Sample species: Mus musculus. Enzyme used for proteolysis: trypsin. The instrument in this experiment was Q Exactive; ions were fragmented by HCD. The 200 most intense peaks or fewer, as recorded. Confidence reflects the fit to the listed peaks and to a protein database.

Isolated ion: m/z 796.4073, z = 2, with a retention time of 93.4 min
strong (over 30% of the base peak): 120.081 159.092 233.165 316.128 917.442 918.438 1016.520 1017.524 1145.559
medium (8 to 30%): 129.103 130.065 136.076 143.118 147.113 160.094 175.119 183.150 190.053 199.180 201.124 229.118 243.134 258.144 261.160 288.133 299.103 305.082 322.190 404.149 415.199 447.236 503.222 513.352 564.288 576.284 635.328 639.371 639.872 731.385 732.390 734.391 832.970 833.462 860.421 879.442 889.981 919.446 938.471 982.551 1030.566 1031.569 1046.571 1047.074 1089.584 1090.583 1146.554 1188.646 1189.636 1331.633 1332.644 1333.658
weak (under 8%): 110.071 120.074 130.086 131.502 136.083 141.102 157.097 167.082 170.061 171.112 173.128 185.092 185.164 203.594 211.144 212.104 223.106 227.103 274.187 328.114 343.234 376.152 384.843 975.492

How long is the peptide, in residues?
Peptide length = 13 residues.

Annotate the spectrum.
120.081 [imm F] | 129.103 [int VG-CO] | 157.097 [int VG] | 159.092 [imm W] | 160.094 [imm W isotope] | 175.119 [y1+] | 201.124 [int EV-CO] | 229.118 [int EV] | 233.165 [a2+] | 261.160 [b2+] | 274.187 [y2+] | 288.133 [int WE-CO] | 316.128 [int WE] | 415.199 [int WEV] | 447.236 [b3+] | 564.288 [y10-H2O++] | 576.284 [b4+] | 731.385 [y6+] | 732.390 [y6+ isotope] | 860.421 [y7+] | 917.442 [y8+] | 918.438 [y8+ isotope] | 919.446 [y8+ 2nd isotope] | 1016.520 [y9+] | 1017.524 [y9+ isotope] | 1145.559 [y10+] | 1146.554 [y10+ isotope] | 1331.633 [y11+] | 1332.644 [y11+ isotope] | 1333.658 [y11+ 2nd isotope]

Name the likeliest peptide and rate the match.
{"FLWEVGEAEAWVR": "near certain, 99%"}

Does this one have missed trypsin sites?
No.

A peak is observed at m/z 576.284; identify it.
You are looking at b4+ at m/z 576.284, which corresponds to the first 4 residues (FLWE), charge 1+.